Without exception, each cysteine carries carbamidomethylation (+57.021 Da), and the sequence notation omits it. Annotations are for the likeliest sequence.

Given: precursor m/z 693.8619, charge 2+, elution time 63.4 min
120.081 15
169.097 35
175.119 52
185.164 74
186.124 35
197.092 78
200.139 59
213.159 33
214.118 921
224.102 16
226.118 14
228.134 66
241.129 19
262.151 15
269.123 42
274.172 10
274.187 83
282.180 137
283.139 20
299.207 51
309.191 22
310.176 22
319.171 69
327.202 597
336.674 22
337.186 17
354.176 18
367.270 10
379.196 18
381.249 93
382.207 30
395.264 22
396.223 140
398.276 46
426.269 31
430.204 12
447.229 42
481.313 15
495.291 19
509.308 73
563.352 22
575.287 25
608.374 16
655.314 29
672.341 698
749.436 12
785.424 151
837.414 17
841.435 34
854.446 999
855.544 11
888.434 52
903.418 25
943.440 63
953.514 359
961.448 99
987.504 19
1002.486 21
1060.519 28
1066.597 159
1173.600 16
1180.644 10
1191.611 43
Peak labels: -
Proposed peptides: no reliable match
Observed mass: 1385.709 Da

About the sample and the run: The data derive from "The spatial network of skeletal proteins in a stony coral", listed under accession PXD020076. Organism(s): Stylophora pistillata. Conditions of this sample: material: skeleton (cleaned skeletal powder); treatment: BS3 cross-linking; extract: EDTA-insoluble skeletal organic matrix. Enzyme: trypsin. The instrument used was Q Exactive HF.